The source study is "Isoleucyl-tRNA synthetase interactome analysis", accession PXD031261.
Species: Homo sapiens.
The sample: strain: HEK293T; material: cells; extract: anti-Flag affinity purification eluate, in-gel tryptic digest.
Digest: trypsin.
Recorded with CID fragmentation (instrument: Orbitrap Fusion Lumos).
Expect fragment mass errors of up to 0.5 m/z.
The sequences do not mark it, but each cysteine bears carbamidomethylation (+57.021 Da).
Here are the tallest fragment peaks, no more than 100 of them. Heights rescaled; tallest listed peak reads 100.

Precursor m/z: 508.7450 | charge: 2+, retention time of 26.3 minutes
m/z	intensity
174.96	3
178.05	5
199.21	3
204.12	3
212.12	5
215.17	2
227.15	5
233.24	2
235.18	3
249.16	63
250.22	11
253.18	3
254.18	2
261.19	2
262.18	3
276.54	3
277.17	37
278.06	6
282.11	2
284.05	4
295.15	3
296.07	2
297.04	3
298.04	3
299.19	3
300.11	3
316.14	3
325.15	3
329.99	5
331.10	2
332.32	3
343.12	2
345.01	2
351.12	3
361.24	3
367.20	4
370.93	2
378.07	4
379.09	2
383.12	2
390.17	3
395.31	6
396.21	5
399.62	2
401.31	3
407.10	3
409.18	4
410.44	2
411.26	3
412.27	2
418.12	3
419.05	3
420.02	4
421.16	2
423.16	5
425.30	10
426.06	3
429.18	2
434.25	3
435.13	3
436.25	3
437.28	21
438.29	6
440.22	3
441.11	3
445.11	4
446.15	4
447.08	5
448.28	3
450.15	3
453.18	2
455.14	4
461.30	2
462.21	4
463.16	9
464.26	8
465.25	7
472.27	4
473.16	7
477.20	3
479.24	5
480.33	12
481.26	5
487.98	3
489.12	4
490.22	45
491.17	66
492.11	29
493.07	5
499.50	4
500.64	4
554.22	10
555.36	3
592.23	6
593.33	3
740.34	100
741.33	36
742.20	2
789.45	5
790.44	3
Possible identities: {"YIWEYSR": "fairly confident, 90%"}
Mods: none | Molecular formula: C49H65N11O13 | Theoretical neutral mass: 1015.4763 Da | Mass error: -0.9 ppm | Matched intensity: 37% | Backbone bonds with an ion: 4 of 6 | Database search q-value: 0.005 | Protein match: Bifunctional glutamate/proline--tRNA ligase (EPRS1, P07814) | Position in protein: 419-425 | Species: Homo sapiens | Observed mass: 1015.475 Da | Order taken from the database: Y1-I2, S6-R7
Fragment matches:
ion	m/z
y5	740.34
a2	249.16
b2	277.17
y5 M+1	741.33
y4	554.22
y3	425.30
b3	463.16
b4	592.23
y4 M+1	555.36
y2	262.18